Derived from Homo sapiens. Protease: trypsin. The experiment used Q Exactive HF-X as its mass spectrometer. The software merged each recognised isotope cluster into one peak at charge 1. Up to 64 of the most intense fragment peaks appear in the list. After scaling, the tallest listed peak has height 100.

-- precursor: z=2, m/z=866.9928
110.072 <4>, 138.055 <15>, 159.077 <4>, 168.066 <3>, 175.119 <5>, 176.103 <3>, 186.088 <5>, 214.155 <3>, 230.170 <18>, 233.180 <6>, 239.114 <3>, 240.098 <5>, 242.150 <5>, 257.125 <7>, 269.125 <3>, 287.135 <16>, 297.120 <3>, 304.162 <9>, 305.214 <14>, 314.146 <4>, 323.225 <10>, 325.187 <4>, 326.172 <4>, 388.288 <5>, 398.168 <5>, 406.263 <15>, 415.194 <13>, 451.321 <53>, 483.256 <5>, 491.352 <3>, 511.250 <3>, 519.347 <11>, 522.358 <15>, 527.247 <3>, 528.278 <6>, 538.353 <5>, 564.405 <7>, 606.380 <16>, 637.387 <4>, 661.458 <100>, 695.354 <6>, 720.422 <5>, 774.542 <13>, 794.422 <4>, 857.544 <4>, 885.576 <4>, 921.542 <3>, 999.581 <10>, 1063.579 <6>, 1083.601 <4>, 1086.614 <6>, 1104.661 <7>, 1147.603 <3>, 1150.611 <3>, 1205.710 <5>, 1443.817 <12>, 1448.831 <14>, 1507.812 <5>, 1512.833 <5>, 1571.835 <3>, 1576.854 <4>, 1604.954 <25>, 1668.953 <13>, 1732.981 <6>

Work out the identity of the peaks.
y(1) +K[TMTpro] 451.32, y(2) +I 564.41, y(3) +P 661.46, y(4) +L 774.54, y(7) +SDQ 1104.66, y(8) +T 1205.71, b(2) +TG 159.08, b(3) +Q 287.14, b(4) +Q 415.19, b(5) +L 528.28, y(5)-NH3 885.58, b(3)-H2O 269.13, b(4)-NH3 398.17, b(5)-NH3 511.25, parent 1732.98, GQ internal 186.09, QL-CO internal 214.16, QL internal 242.15, QQ internal 257.13, GQQ internal 314.15, cleaved tag 305.21

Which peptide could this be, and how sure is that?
{"TGQQLTSDQLPIK[TMTpro]": "99%"}

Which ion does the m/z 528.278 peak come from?
m/z 528.278 represents b(5), namely the first 5 residues (TGQQL), charge 1+.